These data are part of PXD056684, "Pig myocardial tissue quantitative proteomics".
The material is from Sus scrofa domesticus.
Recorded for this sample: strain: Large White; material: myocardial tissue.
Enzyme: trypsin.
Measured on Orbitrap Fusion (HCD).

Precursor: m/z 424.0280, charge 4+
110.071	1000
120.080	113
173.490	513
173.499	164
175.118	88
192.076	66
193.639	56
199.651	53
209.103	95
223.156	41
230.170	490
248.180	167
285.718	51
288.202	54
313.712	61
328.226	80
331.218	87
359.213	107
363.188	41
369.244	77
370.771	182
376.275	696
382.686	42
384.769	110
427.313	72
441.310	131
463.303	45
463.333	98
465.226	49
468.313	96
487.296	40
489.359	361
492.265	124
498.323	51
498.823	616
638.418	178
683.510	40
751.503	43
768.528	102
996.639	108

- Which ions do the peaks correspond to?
  376.275: y1 +K[TMT6plex]
489.359: y2 +L
313.712: y3 2+ +H
193.639: b1 2+ +[TMT6plex]-R
328.226: b4 2+ +VLG
768.528: b5 +L
384.769: b5 2+
441.310: b6 2+ +L
996.639: b7 +D
498.823: b7 2+
468.313: b2-NH3
638.418: b4-NH3
751.503: b5-NH3
209.103: internal AH
110.071: immonium H
230.170: intact tag

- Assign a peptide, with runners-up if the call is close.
  [TMT6plex]-RVLGLLDAHLK[TMT6plex] (near certain)

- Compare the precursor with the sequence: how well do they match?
  From the calculated m/z, 424.0277, an error of +0.8 ppm follows.

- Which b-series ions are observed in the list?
  b1, b4, b5, b6 and b7.

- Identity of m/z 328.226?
  The identity of the m/z 328.226 peak is b4 2+: the first 4 residues (RVLG), charge 2+.

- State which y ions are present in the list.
  y1, y2 and y3.